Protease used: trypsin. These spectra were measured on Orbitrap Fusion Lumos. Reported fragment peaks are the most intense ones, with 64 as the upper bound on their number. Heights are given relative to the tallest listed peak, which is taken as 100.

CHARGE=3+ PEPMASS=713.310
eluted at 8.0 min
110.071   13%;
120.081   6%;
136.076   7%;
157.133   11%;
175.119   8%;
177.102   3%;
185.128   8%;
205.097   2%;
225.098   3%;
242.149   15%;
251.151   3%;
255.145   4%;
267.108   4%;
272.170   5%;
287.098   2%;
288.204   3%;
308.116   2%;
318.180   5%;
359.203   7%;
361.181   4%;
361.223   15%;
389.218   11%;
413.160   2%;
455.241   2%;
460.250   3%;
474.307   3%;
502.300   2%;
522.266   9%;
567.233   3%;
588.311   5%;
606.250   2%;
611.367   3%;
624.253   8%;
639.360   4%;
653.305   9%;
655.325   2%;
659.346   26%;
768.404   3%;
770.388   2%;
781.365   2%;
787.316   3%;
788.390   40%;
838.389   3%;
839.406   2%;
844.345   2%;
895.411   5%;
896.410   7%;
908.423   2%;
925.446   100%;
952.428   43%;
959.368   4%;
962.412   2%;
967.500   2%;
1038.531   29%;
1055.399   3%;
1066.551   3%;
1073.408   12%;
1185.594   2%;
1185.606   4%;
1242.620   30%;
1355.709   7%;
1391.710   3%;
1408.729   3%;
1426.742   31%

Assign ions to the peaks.
| m/z | ion |
|---|---|
| 175.119 | y(1) |
| 272.170 | y(2) |
| 359.203 | y(3) |
| 522.266 | y(4) |
| 653.305 | y(5) |
| 781.365 | y(6) |
| 838.389 | y(7) |
| 895.411 | y(8) |
| 952.428 | y(9) |
| 225.098 | b(2) |
| 413.160 | b(4) |
| 567.233 | b(6) |
| 624.253 | b(7) |
| 787.316 | b(8) |
| 844.345 | b(9) |
| 959.368 | b(10) |
| 1073.408 | b(11) |
| 255.145 | y(2)-NH3 |
| 606.250 | b(7)-H2O |
| 1055.399 | b(11)-H2O |
| 287.098 | internal GDN |
| 110.071 | H immonium |
| 136.076 | Y immonium |

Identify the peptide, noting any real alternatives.
HSMGPGGYGDNLGGGQMYSPR 99%
Apparently also in the isolation window: ALGFIHEAQVGER (2+), giving b(2) 185.128, b(3) 242.149, y(3) 361.181, b(4) 389.218, y(4) 460.250, b(5) 502.300, y(5) 588.311, b(6) 639.360, y(6) 659.346, b(7) 768.404, y(7) 788.390, y(8) 925.446, b(9) 967.500, y(9) 1038.531, y(10) 1185.594, y(11) 1242.620, y(12) 1355.709